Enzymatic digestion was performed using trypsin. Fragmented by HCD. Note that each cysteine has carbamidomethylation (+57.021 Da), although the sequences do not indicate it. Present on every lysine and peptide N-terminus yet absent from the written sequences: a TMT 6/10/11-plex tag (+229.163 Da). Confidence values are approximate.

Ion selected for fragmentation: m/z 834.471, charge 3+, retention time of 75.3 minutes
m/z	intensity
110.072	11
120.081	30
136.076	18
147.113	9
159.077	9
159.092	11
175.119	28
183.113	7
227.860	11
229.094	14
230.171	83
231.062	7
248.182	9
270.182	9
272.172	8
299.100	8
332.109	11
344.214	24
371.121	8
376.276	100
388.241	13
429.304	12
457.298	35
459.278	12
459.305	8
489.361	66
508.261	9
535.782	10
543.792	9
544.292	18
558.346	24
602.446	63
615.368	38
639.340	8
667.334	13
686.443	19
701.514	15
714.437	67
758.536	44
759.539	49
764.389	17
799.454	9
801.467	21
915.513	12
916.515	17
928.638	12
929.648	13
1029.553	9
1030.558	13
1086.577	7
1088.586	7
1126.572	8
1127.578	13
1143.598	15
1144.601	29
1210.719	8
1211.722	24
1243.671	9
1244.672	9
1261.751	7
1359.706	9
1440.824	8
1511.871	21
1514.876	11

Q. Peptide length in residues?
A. Peptide length = 21 residues.

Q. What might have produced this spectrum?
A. NITGVSNNGGVDDTGLGVLIK [confident]

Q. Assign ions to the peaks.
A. 159.077 internal TG; 229.094 internal NN; 230.171 whole tag; 231.062 internal DD; 270.182 internal LGV; 332.109 internal DDT; 344.214 b1+; 376.276 y1+; 429.304 a2+; 457.298 b2+; 489.361 y2+; 558.346 b3+; 602.446 y3+; 615.368 b4+; 686.443 a5+; 701.514 y4+; 714.437 b5+; 758.536 y5+; 801.467 b6+; 915.513 b7+; 928.638 y7+; 929.648 y7+ iso1; 1029.553 b8+; 1086.577 b9+; 1126.572 b10-NH3+; 1143.598 b10+

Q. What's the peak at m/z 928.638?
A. m/z 928.638 is identified as y7+, representing the last 7 residues (GLGVLIK), charge 1+.

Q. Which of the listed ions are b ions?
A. b1, b2, b3, b4, b5, b6, b7, b8, b9 and b10.

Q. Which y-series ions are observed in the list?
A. y1, y2, y3, y4, y5 and y7.

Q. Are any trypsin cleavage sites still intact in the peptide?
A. It has none.